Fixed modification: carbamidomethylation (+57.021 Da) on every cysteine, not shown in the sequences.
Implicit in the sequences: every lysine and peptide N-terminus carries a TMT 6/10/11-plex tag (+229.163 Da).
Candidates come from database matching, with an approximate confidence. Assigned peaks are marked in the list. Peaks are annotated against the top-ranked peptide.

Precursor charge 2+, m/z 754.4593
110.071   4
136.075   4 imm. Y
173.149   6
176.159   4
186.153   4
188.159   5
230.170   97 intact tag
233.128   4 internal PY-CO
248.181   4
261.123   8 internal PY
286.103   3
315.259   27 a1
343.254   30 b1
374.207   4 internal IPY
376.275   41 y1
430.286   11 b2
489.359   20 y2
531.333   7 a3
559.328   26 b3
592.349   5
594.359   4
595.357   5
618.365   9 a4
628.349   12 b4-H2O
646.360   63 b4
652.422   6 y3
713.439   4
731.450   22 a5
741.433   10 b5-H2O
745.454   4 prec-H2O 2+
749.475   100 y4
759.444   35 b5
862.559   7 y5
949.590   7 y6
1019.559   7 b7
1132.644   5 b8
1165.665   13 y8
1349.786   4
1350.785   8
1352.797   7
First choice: ISESIPYLK
Estimated probability: 99%
Mods: only the fixed ones | Elemental formula: C65[13C]8H120N12[15N]2O19 | Precursor error: -1.5 ppm | Explained intensity: 90% | Bonds covered: 8 of 8 | Protein match: Aspartyl/asparaginyl beta-hydroxylase (Asph, Q8BSY0) | Protein positions: 487-495 | Protein's organism: Mus musculus

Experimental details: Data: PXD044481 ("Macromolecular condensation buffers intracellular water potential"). Sample organism: Mus musculus. The digesting enzyme was trypsin. Instrument used: Q Exactive. Fragmentation used: HCD.